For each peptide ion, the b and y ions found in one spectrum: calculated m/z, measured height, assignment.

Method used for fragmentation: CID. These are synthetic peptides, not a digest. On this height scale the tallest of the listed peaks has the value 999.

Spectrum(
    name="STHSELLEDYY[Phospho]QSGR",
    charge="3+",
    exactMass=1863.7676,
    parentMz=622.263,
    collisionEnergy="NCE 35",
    ms2=[(224.1192,30,"y4²⁺"),(232.1404,160,"y2"),(271.6139,40,"b5²⁺"),(319.1725,350,"y3"),(326.1459,20,"b3"),(328.1559,30,"b6²⁺"),(345.6340,50,"y5²⁺"),(384.6980,170,"b7²⁺"),(413.1779,30,"b4"),(427.1656,899,"y6²⁺"),(447.2310,629,"y4"),(449.2193,380,"b8²⁺"),(484.6791,929,"y7²⁺"),(506.7327,370,"b9²⁺"),(542.2205,100,"b5"),(549.2004,709,"y8²⁺"),(588.2644,509,"b10²⁺"),(605.7424,500,"y9²⁺"),(655.3046,290,"b6"),(662.2845,60,"y10²⁺"),(690.2607,999,"y5"),(709.7792,609,"b11²⁺"),(726.8058,60,"y11²⁺"),(768.3887,639,"b7"),(770.3218,90,"y12²⁺"),(773.8085,190,"b12²⁺"),(817.3245,350,"b13²⁺"),(838.8513,40,"y13²⁺"),(845.8353,100,"b14²⁺"),(853.3240,310,"y6"),(889.3751,50,"y14²⁺"),(897.4312,649,"b8"),(968.3510,330,"y7"),(1012.4582,370,"b9"),(1097.3936,80,"y8"),(1175.5215,50,"b10"),(1418.5511,20,"b11")]
)

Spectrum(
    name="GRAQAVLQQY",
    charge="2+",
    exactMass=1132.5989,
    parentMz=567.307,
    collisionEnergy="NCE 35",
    ms2=[(182.0812,80,"y1"),(214.1299,20,"b2"),(242.6350,30,"b5²⁺"),(292.1692,200,"b6²⁺"),(310.1397,270,"y2"),(348.7112,40,"b7²⁺"),(413.2256,250,"b4"),(438.1983,190,"y3"),(476.7698,999,"b9²⁺"),(484.2627,120,"b5"),(551.2824,440,"y4"),(583.3311,809,"b6"),(650.3508,70,"y5"),(696.4152,599,"b7"),(721.3879,50,"y6"),(824.4737,559,"b8"),(920.4836,30,"y8"),(952.5323,220,"b9")]
)

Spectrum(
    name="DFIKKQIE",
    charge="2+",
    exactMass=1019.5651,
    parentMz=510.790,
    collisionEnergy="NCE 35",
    ms2=[(148.0604,60,"y1"),(259.1526,40,"y4²⁺"),(261.1445,110,"y2"),(263.1026,370,"b2"),(323.2001,20,"y5²⁺"),(376.1867,90,"b3"),(379.7422,350,"y6²⁺"),(380.7213,50,"b6²⁺"),(389.2031,130,"y3"),(437.2633,360,"b7²⁺"),(453.2764,999,"y7²⁺"),(504.2816,50,"b4"),(517.2980,80,"y4"),(632.3766,80,"b5"),(645.3930,490,"y5"),(758.4771,310,"y6"),(760.4352,150,"b6"),(873.5193,180,"b7")]
)

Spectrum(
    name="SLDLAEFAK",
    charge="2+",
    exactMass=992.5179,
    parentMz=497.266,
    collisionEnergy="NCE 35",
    ms2=[(201.1234,210,"b2"),(218.1499,10,"y2"),(316.1503,160,"b3"),(365.2183,50,"y3"),(429.2344,100,"b4"),(453.7502,20,"y8²⁺"),(565.2980,280,"y5"),(629.3141,30,"b6"),(678.3821,160,"y6"),(776.3825,10,"b7"),(793.4091,999,"y7"),(847.4196,30,"b8")]
)

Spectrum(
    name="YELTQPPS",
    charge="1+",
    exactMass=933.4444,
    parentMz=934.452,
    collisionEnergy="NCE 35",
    ms2=[(293.1132,70,"b2"),(300.1554,849,"y3"),(406.1973,120,"b3"),(428.2140,40,"y4"),(507.2449,70,"b4"),(529.2617,20,"y5"),(635.3035,999,"b5"),(642.3457,50,"y6"),(732.3563,140,"b6"),(829.4091,30,"b7")]
)

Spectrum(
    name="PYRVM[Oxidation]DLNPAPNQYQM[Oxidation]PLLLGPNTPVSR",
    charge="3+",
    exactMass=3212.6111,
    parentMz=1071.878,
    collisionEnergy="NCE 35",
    ms2=[(414.2221,10,"y8²⁺"),(417.2245,20,"b3"),(458.2722,100,"y4"),(503.2448,20,"b8²⁺"),(551.7711,30,"b9²⁺"),(559.3198,40,"y5"),(587.2897,10,"b10²⁺"),(632.3746,110,"y12²⁺"),(663.3283,50,"b5"),(692.8375,10,"b12²⁺"),(705.8923,20,"y13²⁺"),(756.8668,60,"b13²⁺"),(770.4155,370,"y7"),(778.3552,100,"b6"),(827.4370,999,"y8"),(838.3985,40,"b14²⁺"),(851.4532,20,"y15²⁺"),(891.4393,140,"b7"),(902.4278,100,"b15²⁺"),(915.4825,40,"y16²⁺"),(940.5211,539,"y9"),(972.5040,40,"y17²⁺"),(975.9455,310,"b16²⁺"),(1005.4822,380,"b8"),(1021.0304,919,"y18²⁺"),(1024.4718,30,"b17²⁺"),(1053.6051,240,"y10"),(1056.5490,30,"y19²⁺"),(1081.0139,40,"b18²⁺"),(1102.5350,10,"b9"),(1105.0753,519,"y20²⁺"),(1137.5559,280,"b19²⁺"),(1162.0968,330,"y21²⁺"),(1166.6892,20,"y11"),(1173.5721,440,"b10"),(1194.0979,509,"b20²⁺"),(1218.6388,60,"y22²⁺"),(1222.6086,300,"b21²⁺"),(1263.7419,480,"y12"),(1270.6249,20,"b11"),(1378.6804,130,"b24²⁺"),(1384.6678,30,"b12"),(1410.7773,90,"y13"),(1476.7410,30,"b26²⁺"),(1477.2548,20,"y26²⁺"),(1512.7263,30,"b13"),(1520.2570,10,"b27²⁺"),(1538.8359,40,"y14"),(1558.7864,10,"y27²⁺"),(1701.8993,30,"y15"),(1803.8483,20,"b15"),(1829.9579,20,"y16"),(1950.8837,20,"b16")]
)

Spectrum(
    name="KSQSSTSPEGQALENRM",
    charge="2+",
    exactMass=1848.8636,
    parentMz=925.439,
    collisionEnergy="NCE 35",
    ms2=[(306.1594,10,"y2"),(344.1928,20,"b3"),(420.2024,200,"y3"),(431.2249,20,"b4"),(518.2569,20,"b5"),(524.2480,10,"y9²⁺"),(549.2449,140,"y4"),(572.7744,20,"y10²⁺"),(594.7782,10,"b12²⁺"),(616.2904,10,"y11²⁺"),(619.3046,30,"b6"),(662.3290,170,"y5"),(706.3366,120,"b7"),(733.3661,210,"y6"),(753.8463,20,"y14²⁺"),(817.8755,30,"y15²⁺"),(850.9136,180,"b16²⁺"),(861.4247,320,"y7"),(918.4462,240,"y8"),(932.4319,40,"b9"),(989.4534,20,"b10"),(1047.4888,50,"y9"),(1117.5120,60,"b11"),(1144.5415,999,"y10"),(1188.5491,60,"b12"),(1231.5736,390,"y11"),(1301.6332,90,"b13"),(1332.6212,180,"y12"),(1419.6533,150,"y13"),(1430.6758,130,"b14"),(1506.6853,160,"y14"),(1544.7188,20,"b15"),(1634.7439,30,"y15"),(1721.7759,70,"y16")]
)

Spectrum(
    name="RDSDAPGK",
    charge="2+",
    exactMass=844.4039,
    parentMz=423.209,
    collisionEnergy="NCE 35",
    ms2=[(147.1128,90,"y1"),(204.1343,30,"y2"),(244.1292,60,"y5²⁺"),(272.1353,60,"b2"),(301.1870,270,"y3"),(345.1587,999,"y7²⁺"),(350.1565,20,"b7²⁺"),(359.1674,30,"b3"),(372.2242,659,"y4"),(474.1943,839,"b4"),(545.2314,539,"b5"),(574.2831,30,"y6"),(642.2842,30,"b6"),(699.3057,220,"b7")]
)

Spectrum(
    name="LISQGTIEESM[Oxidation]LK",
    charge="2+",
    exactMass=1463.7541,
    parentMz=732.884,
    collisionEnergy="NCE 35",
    ms2=[(227.1754,40,"b2"),(260.1969,20,"y2"),(314.2074,30,"b3"),(407.2323,60,"y3"),(433.2204,290,"y7²⁺"),(442.2660,40,"b4"),(494.2643,160,"y4"),(499.2875,20,"b5"),(512.2550,20,"y9²⁺"),(576.2843,80,"y10²⁺"),(600.3351,70,"b6"),(619.8003,999,"y11²⁺"),(623.3069,190,"y5"),(676.3423,50,"y12²⁺"),(713.4192,100,"b7"),(752.3495,440,"y6"),(842.4618,50,"b8"),(865.4335,230,"y7"),(966.4812,160,"y8"),(971.5044,60,"b9"),(1023.5027,519,"y9"),(1058.5364,20,"b10"),(1151.5613,70,"y10"),(1205.5718,20,"b11"),(1238.5933,410,"y11"),(1318.6559,30,"b12")]
)

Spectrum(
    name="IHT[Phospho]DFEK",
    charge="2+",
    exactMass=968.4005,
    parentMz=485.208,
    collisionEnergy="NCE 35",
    ms2=[(147.1128,50,"y1"),(251.1503,260,"b2"),(276.1554,30,"y2"),(347.6335,40,"b5²⁺"),(412.1548,20,"b6²⁺"),(423.2238,160,"y3"),(428.6655,999,"y6²⁺"),(432.1643,30,"b3"),(538.2507,80,"y4"),(547.1912,100,"b4"),(694.2596,50,"b5"),(719.2648,130,"y5"),(823.3022,110,"b6"),(856.3237,40,"y6")]
)